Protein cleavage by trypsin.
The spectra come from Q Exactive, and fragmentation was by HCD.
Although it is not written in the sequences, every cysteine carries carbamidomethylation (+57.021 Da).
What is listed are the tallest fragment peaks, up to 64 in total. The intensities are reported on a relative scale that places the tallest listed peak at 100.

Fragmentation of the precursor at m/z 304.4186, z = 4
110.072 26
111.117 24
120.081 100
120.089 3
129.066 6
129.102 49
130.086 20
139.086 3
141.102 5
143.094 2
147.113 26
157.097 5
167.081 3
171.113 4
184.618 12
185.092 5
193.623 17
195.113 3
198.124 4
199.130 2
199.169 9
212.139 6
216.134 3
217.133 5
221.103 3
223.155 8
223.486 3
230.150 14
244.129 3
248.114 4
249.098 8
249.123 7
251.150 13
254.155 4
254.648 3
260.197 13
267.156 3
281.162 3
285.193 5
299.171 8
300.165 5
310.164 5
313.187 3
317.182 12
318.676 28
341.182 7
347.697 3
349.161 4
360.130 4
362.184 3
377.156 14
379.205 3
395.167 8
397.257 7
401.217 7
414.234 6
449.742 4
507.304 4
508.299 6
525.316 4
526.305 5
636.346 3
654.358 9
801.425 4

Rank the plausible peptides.
TKSPFEQHIK
Probability: 0.99

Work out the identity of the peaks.
147.113 → y(1) +K
260.197 → y(2) +I
397.257 → y(3) +H
199.130 → y(3) 2+
525.316 → y(4) +Q
654.358 → y(5) +E
801.425 → y(6) +F
401.217 → y(6) 2+
449.742 → y(7) 2+ +P
300.165 → y(7) 3+
230.150 → b(2) +TK
317.182 → b(3) +S
414.234 → b(4) +P
129.102 → y(1)-H2O
130.086 → y(1)-NH3
507.304 → y(4)-H2O
254.648 → y(4)-NH3 2+
636.346 → y(5)-H2O
318.676 → y(5)-H2O 2+
212.139 → b(2)-H2O
299.171 → b(3)-H2O
157.097 → int. SP-CO
167.081 → int. SP-H2O
185.092 → int. SP
198.124 → int. KS-H2O
216.134 → int. KS
223.155 → int. HI-CO
251.150 → int. HI
313.187 → int. KSP
377.156 → int. EQH-H2O
395.167 → int. EQH
110.072 → immonium H
120.081 → immonium F